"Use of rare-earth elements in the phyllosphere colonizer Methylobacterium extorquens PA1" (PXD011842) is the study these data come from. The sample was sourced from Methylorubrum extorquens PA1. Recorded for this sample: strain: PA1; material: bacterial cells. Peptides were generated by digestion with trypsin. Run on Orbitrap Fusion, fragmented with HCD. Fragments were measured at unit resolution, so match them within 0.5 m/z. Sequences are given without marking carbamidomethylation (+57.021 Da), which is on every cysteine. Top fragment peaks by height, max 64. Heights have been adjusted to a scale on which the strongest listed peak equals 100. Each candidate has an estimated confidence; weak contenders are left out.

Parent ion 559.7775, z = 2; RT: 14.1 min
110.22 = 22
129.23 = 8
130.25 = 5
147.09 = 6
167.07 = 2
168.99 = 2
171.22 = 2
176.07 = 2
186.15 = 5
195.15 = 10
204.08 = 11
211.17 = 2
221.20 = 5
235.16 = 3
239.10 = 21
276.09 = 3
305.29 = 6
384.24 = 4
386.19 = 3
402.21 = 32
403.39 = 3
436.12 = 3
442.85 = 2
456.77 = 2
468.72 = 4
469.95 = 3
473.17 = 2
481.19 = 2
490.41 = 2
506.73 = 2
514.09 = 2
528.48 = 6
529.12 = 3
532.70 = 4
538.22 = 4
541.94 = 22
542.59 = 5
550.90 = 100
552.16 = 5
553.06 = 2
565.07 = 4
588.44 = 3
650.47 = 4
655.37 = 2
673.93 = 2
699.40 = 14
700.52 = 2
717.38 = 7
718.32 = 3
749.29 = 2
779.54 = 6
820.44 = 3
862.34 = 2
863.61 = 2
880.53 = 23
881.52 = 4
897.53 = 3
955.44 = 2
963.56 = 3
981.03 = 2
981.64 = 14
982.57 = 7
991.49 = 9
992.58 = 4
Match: HTTETFPTGK [99%]
Modified residues: none; Molecular formula: C49H75N13O17; Precursor mass error: +0.1 ppm; Explained intensity: 63%; Backbone bonds with an ion: 8 of 9; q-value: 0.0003; Stretches of unproven order: T5-F6
Ions assigned:
* 550.90 = prec-H2O++
* 402.21 = y4
* 880.53 = y8
* 239.10 = b2
* 699.40 = b6-H2O
* 981.64 = y9
* 204.08 = y2
* 129.23 = y1-H2O
* 717.38 = b6
* 982.57 = y9 13C
* 305.29 = y3
* 147.09 = y1
* 779.54 = y7
* 186.15 = y2-H2O
* 221.20 = b2-H2O
* 650.47 = y6
* 384.24 = y4-H2O
* 881.52 = y8 13C
* 718.32 = b6 13C
* 403.39 = y4 13C
* 897.53 = b8-H2O
* 963.56 = y9-H2O
* 211.17 = a2
* 700.52 = b6-H2O 13C